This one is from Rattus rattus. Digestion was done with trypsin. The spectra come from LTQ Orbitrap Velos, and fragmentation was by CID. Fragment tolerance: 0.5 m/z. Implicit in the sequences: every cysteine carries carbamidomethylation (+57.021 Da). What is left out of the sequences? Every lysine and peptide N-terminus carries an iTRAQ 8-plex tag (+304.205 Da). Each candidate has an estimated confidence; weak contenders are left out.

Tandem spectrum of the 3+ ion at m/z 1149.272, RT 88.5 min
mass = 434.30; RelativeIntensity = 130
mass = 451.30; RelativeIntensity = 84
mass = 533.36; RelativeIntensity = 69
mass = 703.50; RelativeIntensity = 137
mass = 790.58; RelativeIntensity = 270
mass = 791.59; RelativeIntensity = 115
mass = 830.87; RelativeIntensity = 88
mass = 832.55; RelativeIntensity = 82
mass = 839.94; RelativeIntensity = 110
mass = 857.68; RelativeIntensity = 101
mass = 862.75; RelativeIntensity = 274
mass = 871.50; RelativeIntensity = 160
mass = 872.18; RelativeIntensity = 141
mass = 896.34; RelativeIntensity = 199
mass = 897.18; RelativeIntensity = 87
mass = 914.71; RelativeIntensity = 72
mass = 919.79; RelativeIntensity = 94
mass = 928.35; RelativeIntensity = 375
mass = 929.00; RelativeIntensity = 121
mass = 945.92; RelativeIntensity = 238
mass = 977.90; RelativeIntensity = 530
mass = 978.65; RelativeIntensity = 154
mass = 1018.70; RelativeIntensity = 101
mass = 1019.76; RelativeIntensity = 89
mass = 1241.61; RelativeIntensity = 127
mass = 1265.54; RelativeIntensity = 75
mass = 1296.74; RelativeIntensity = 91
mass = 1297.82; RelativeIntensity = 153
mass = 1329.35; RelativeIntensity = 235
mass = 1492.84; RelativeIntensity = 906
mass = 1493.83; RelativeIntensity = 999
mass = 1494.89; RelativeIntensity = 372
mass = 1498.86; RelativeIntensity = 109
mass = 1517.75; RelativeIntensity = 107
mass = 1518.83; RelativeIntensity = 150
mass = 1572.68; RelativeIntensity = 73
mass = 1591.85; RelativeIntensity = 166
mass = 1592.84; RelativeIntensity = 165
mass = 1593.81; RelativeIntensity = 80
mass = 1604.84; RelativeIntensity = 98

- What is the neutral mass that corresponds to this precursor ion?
  With 1.00728 as the proton mass, (m/z − 1.00728) × 3 = 3444.794 Da.

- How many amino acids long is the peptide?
  Number of residues: 24.

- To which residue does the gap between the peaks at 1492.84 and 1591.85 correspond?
  The peaks are 99.01 apart, matching valine (V) with residue mass 99.07.

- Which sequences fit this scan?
  EVGIEFM[Oxidation]DLYSHLVPVYDVEPLEK
Match confidence: 0.99

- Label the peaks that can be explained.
  y1 (451.30), y4 (790.58), y6 (1018.70), y8 (1296.74), y10 (1492.84), y11 (1591.85), b1 (434.30), b2 (533.36), b4 (703.50), b5 (832.55), b8 (1241.61), b10 (1517.75), b11 (1604.84), b12²⁺ (871.50), b13²⁺ (928.35), b14²⁺ (977.90), y4 isotope (791.59), y10 isotope (1493.83), y11 isotope (1592.84)